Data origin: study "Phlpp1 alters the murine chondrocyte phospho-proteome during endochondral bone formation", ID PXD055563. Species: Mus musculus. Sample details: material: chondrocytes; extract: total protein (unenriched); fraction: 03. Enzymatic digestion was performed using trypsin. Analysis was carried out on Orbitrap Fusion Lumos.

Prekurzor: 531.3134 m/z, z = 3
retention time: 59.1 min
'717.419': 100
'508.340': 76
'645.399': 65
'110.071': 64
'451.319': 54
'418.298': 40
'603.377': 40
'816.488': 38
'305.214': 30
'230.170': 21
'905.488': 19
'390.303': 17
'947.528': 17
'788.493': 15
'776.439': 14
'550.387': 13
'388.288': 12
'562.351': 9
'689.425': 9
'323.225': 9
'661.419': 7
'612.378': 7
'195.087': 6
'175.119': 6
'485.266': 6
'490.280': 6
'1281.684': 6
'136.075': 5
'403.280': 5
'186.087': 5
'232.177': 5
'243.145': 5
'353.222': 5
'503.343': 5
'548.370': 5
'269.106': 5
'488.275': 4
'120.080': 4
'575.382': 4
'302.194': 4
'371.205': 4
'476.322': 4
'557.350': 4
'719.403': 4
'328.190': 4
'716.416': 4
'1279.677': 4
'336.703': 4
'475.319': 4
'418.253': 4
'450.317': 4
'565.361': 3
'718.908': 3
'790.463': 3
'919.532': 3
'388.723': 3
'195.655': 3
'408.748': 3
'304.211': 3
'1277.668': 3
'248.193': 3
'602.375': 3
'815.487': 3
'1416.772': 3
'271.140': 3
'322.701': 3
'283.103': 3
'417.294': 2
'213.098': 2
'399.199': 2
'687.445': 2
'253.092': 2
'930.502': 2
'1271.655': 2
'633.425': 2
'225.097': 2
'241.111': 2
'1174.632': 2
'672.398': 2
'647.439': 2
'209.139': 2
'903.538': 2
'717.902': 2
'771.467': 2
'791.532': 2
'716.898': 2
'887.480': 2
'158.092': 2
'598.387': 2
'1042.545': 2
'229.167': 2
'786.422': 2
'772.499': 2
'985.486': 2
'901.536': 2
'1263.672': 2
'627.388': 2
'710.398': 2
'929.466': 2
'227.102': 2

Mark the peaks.
451.319: y1
508.340: y2
645.399: y3
776.439: y4
388.723: y4^2
1174.632: y8
418.298: b1
603.377: b3
717.419: b4
816.488: b5
947.528: b6
627.388: y3-H2O
930.502: b6-NH3
390.303: a1
575.382: a3
689.425: a4
788.493: a5
919.532: a6
158.092: int NA-CO
186.087: int NA
195.087: int HG
241.111: int MH-CO
269.106: int MH
399.199: int NANV
110.071: H immonium
305.214: whole tag

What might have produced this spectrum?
{"(tmtpro)-LNANVMHGK(tmtpro)": "99%"}

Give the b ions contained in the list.
b1, b3, b4, b5 and b6.

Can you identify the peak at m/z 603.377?
What appears at m/z 603.377 is b3, namely the first 3 residues (LNA), charge 1+.

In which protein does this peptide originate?
E3 ubiquitin-protein ligase UBR4 (Ubr4, A2AN08), residues 1579 to 1587.